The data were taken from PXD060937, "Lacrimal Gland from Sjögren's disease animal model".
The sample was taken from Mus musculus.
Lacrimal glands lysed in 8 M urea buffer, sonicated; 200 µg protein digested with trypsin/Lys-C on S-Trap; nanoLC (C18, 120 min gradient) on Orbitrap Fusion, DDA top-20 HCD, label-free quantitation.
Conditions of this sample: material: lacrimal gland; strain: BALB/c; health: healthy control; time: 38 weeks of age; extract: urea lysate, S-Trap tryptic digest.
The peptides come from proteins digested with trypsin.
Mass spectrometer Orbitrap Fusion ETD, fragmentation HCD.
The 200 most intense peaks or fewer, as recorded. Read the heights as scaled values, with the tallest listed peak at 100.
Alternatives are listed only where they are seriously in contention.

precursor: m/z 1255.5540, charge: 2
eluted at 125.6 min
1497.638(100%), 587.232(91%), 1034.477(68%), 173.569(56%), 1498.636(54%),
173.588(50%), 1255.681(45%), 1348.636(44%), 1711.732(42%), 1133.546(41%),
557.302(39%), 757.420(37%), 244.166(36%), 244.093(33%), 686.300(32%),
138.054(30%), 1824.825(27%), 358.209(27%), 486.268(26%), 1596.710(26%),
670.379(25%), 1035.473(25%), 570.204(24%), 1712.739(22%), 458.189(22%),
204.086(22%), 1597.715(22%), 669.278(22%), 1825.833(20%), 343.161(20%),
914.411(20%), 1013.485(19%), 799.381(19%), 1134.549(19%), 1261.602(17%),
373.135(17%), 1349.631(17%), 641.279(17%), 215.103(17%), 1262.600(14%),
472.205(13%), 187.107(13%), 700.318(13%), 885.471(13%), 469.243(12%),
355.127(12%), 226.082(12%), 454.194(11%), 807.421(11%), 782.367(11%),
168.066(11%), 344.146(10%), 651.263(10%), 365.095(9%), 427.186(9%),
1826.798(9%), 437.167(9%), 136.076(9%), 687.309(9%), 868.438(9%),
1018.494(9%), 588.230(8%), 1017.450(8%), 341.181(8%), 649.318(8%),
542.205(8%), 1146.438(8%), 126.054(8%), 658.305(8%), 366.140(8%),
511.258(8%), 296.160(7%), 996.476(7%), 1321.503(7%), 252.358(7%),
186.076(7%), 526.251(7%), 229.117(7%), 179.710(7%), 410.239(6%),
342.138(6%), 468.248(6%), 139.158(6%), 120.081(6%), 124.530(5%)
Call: DVENEVLDVC[+45.9877]SQVC[+45.9877]QSLAQNPK, probability 99%
Modified residues: methylthio (MMTS) blocking on C10 and methylthio (MMTS) blocking on C14
Chemical formula: C101H168N28O38S4
Monoisotopic mass: 2509.0957 Da
Share of listed intensity explained: 70%
Cleavages seen: 17 of 21
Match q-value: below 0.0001
Protein's organism: Mus musculus
Observed mass: 2509.093 Da
Annotation:
y2	244.166
y3	358.209
y4	486.268
y5	557.302
y7	757.420
y9	1034.477
y10	1133.546
y11	1261.602
y12	1348.636
y13	1497.638
y14	1596.710
y15	1711.732
y16	1824.825
b2	215.103
b3	344.146
b4	458.189
b5	587.232
b6	686.300
b7	799.381
b8	914.411
b9	1013.485
y3-NH3	341.181
y4-NH3	469.243
y9-NH3	1017.450
b5-NH3	570.204
b6-NH3	669.278
a2	187.107
a6	658.305
int EN-H2O	226.082
int VE	229.117
int EN	244.093
int VEN	343.161
int ENE-H2O	355.127
int C[+45.9877]SQ	365.095
int ENE	373.135
int VENE	472.205
b5 isotope	588.230
b6 isotope	687.309
y9 isotope	1035.473
y10 isotope	1134.549
y11 isotope	1262.600
y12 isotope	1349.631
y13 isotope	1498.636
y14 isotope	1597.715
y15 isotope	1712.739
y16 isotope	1825.833